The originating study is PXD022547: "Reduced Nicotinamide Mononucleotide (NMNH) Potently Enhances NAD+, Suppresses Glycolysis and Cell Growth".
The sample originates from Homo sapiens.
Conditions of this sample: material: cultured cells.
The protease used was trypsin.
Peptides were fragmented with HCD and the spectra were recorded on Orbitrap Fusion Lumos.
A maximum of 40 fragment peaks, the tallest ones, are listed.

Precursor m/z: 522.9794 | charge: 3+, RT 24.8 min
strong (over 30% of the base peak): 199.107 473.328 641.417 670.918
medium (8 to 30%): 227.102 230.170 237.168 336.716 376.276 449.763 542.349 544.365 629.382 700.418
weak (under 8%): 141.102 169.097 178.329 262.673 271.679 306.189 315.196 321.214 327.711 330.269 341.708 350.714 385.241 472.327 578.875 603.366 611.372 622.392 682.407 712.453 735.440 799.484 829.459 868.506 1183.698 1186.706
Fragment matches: 376.276 (y(1)+ +K(tmt)), 473.328 (y(2)+ +P), 237.168 (y(2)++), 544.365 (y(3)+ +A), 641.417 (y(4)+ +P), 321.214 (y(4)++), 712.453 (y(5)+ +A), 799.484 (y(6)+ +S), 578.875 (y(7)++ +K(tmt)), 622.392 (y(8)++ +S), 670.918 (y(9)++ +P), 735.440 (y(10)++ +E), 227.102 (b(2)+ +PE), 199.107 (a(2)+), 141.102 (int AP-CO), 169.097 (int AP), 542.349 (int PSK(tmt)), 603.366 (int SK(tmt)SA), 629.382 (int PSK(tmt)S), 700.418 (int PSK(tmt)SA), 230.170 (whole tag)
Possible peptides:
#1 PEPSK(tmt)SAPAPK(tmt) [secure, 99%]
Modifications: a TMT 6/10/11-plex tag on K5 and a TMT 6/10/11-plex tag on K11
Elemental formula: C65[13C]8H121N15[15N]2O20
Monoisotopic mass: 1565.9183 Da
Mass error: -1.2 ppm
Explained intensity: 78%
Backbone bonds with an ion: 10 of 10
Stretches of unproven order: none